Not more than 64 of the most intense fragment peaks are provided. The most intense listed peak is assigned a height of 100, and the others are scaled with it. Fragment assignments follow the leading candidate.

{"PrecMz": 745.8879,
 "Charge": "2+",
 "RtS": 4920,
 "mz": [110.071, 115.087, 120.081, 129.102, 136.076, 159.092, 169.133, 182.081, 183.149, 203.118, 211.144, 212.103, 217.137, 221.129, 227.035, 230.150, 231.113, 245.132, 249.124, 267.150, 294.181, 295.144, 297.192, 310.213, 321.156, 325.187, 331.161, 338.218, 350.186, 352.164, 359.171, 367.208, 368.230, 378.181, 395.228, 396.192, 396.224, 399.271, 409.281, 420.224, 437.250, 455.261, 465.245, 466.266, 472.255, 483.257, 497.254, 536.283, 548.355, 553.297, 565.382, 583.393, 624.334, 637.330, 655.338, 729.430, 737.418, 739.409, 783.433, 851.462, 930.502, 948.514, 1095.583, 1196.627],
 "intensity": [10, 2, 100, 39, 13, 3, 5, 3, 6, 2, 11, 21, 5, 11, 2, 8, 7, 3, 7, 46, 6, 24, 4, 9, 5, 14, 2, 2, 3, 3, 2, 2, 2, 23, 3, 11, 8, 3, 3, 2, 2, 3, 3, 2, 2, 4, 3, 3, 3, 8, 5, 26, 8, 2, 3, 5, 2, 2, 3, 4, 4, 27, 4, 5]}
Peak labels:
294.181: y2 +KF
395.228: y3 +T
466.266: y4 +A
553.297: y5 +S
624.334: y6 +A
737.418: y7 +I
851.462: y8 +N
948.514: y9 +P
1095.583: y10 +F
1196.627: y11 +T
295.144: b2 +FF
396.192: b3 +T
930.502: y9-H2O
378.181: b3-H2O
267.150: a2
212.103: int. PN
221.129: int. FT-CO
230.150: int. TK
231.113: int. FT-H2O
249.124: int. FT
325.187: int. PNI
331.161: int. ASAT
359.171: int. FPN
396.224: int. PNIA
472.255: int. FPNI
483.257: int. PNIAS
120.081: immonium F
Call: FFTFPNIASATKF (secure)
Mods: none
Molecular formula: C74H103N15O18
Cleavages seen: 10 of 12
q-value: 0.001
Species: Homo sapiens

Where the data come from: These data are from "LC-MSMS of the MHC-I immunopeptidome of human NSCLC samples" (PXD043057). The biological source of the sample is Homo sapiens. Sample conditions: material: lung tumor tissue; clinical group: non-small cell lung carcinoma; extract: MHC class I immunoprecipitation (W6/32), eluted peptides. The peptides were not produced by a protease digestion step. Instrument: orbitrap.